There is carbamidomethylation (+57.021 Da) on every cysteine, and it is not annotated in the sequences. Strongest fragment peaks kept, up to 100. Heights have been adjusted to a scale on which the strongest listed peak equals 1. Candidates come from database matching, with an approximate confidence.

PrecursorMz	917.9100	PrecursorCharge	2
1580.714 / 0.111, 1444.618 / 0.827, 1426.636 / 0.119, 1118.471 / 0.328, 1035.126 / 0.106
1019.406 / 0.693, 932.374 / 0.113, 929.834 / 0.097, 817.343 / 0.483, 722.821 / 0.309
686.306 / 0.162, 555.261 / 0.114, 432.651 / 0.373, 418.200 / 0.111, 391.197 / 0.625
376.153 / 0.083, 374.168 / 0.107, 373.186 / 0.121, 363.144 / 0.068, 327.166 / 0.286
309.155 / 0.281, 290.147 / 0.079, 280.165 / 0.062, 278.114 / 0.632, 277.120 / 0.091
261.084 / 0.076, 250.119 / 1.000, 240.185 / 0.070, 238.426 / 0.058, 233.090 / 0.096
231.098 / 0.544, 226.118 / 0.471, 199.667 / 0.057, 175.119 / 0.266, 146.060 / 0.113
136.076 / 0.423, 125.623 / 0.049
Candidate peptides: {"NYLPTQVSDMMHQDR": "probable, 90%"}
Monoisotopic mass: 1833.8138 Da; Mass error: -4.6 ppm; From protein: WD repeat domain phosphoinositide-interacting protein 1 (WIPI1, Q5MNZ9); Position in protein: 288-302; Measured neutral mass: 1833.805 Da
Assignments: 136.076 is immonium Y; 175.119 is y1; 250.119 is a2; 261.084 is b2-17; 278.114 is b2; 290.147 is y2; 309.155 is internal-PTQ-18; 327.166 is internal-PTQ; 373.186 is b3-18; 374.168 is b3-17; 391.197 is b3; 418.200 is y3; 555.261 is y4; 686.306 is y5; 722.821 is y12^2+; 817.343 is y6; 932.374 is y7; 1019.406 is y8; 1118.471 is y9; 1426.636 is y12-18; 1444.618 is y12

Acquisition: The biological source of the sample is Homo sapiens. Fragmentation: HCD.